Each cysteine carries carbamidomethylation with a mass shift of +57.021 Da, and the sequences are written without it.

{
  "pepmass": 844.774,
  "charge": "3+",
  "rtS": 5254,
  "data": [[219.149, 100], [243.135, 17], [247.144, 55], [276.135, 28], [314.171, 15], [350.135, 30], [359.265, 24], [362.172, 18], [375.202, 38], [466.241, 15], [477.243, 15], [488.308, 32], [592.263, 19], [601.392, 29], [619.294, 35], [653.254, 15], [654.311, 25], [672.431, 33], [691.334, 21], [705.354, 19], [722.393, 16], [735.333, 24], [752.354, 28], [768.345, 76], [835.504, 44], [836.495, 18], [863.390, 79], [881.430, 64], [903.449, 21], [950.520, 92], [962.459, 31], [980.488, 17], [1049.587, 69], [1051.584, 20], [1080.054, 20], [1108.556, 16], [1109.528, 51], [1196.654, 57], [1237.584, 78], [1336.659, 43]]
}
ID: VFQPIHEEEQVFVDYAIELVK
Probability correct: 99%
Elemental formula: C119H178N26O35
Calculated monoisotopic mass: 2531.2948 Da
Intensity explained: 63%
Bonds covered: 13 of 20
Residues whose order the peaks leave open: V1-F2, P4-H6, D14-Y15, L19-K21
Ions assigned: 359.265 is y3+, 488.308 is y4+, 601.392 is y5+, 672.431 is y6+, 950.520 is y8+, 1049.587 is y9+, 1196.654 is y10+, 247.144 is b2+, 375.202 is b3+, 722.393 is b6+, 980.488 is b8+, 1109.528 is b9+, 1237.584 is b10+, 619.294 is b10++, 1336.659 is b11+, 219.149 is a2+, 243.135 is int. IE, 276.135 is int. FQ, 314.171 is int. AIE, 350.135 is int. DYA, 362.172 is int. FVD, 477.243 is int. PIHE, 735.333 is int. PIHEEE

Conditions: The enzyme used for digestion was trypsin. Precursors were fragmented using HCD.